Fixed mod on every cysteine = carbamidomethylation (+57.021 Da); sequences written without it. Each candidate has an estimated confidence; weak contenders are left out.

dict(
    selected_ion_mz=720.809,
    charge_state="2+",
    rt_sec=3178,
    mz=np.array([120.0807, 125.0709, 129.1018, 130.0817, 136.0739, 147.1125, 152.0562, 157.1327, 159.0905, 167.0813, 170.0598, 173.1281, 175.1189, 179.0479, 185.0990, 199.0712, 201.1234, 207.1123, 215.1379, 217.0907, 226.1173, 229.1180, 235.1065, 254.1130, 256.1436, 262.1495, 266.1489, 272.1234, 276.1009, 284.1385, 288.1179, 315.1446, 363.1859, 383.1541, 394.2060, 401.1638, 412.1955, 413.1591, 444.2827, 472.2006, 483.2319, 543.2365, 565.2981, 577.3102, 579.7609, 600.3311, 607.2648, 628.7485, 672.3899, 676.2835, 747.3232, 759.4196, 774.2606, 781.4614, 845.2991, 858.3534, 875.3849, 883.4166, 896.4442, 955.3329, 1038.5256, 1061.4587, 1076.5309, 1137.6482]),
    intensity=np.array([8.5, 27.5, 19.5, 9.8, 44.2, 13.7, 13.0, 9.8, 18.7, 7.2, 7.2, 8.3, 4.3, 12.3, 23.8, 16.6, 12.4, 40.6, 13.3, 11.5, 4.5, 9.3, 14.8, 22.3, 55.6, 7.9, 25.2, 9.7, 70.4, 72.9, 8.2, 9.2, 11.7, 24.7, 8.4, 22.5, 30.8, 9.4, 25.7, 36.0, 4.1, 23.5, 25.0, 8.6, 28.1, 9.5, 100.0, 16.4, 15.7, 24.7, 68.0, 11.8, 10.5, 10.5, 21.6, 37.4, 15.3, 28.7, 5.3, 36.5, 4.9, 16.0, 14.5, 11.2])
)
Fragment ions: 179.05 -> y1 | 276.10 -> y2 | 413.16 -> y3 | 607.26 -> y5 | 774.26 -> y6 | 845.30 -> y7 | 628.75 -> y10++ | 676.28 -> y6-H3PO4 | 747.32 -> y7-H3PO4 | 875.38 -> y8-H3PO4 | 1061.46 -> y9-H3PO4 | 579.76 -> y10-H3PO4++ | 157.13 -> a2 | 412.20 -> internal-PWQ | 483.23 -> internal-APWQ | 159.09 -> immonium W
Assignment: LAPWQAS(ph)PPHPC (confidence 99%)
Calculated mass: 1439.6057 Da
Cleavages seen: 7 of 11
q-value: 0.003
Precursor neutral mass: 1439.603 Da
Peptide ends: one end was not made by the enzyme

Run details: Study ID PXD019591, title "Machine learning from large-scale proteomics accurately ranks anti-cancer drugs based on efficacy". organism=Homo sapiens. Recorded for this sample: material: cancer cell line. The digesting enzyme was trypsin. Acquired on Q Exactive Plus.